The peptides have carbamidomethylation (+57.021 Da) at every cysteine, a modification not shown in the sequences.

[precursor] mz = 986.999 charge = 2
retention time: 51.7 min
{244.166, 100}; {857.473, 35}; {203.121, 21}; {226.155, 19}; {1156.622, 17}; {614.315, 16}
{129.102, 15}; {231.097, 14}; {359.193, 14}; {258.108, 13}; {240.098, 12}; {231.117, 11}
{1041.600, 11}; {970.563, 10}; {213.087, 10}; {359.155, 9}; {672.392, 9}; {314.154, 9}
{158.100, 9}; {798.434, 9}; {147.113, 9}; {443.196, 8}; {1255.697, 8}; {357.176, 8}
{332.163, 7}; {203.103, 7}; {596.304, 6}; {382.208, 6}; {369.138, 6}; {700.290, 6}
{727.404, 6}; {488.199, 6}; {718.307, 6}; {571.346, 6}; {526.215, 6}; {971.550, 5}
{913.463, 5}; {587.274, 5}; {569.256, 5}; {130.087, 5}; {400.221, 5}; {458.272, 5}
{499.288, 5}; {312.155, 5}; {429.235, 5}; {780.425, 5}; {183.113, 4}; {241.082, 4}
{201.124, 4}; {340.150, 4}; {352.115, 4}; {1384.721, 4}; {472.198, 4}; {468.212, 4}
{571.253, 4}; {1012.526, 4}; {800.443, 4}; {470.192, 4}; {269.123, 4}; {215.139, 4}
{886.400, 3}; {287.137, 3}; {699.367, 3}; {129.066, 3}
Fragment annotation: y1+ (147.113), y2+ (244.166), y3+ (359.193), y5+ (571.346), y6+ (672.392), y7+ (800.443), y8+ (857.473), y9+ (970.563), y10+ (1041.600), y11+ (1156.622), y12+ (1255.697), y13+ (1384.721), b2+ (231.117), b3+ (332.163), b6+ (718.307), y1-H2O+ (129.102), y1-NH3+ (130.087), y2-H2O+ (226.155), b3-H2O+ (314.154), b4-H2O+ (443.196), b5-H2O+ (571.253), b6-H2O+ (700.290), a2+ (203.121), int. VT-H2O (183.113), int. VT (201.124), int. TE-CO (203.103), int. DP (213.087), int. TL (215.139), int. TE (231.097), int. EQ-H2O (240.098), int. EQ (258.108), int. GQT-H2O (269.123), int. GQT (287.137), int. VDP (312.155), int. QEV (357.176), int. TEQ (359.155), int. IGQT (400.221), int. TLVD (429.235), int. TEQE (488.199)
Rank 1: MVTEQEVDAIGQTLVDPK (prob. 0.99)
Modified residues: none; Formula: C84H141N21O31S; Explained intensity: 77%; Neutral mass: 1971.983 Da; Stretches of unproven order: M1-V2, E4-Q5, L14-V15

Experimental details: The sample under study is from Homo sapiens. Proteolytic enzyme: trypsin. Ions fragmented via HCD.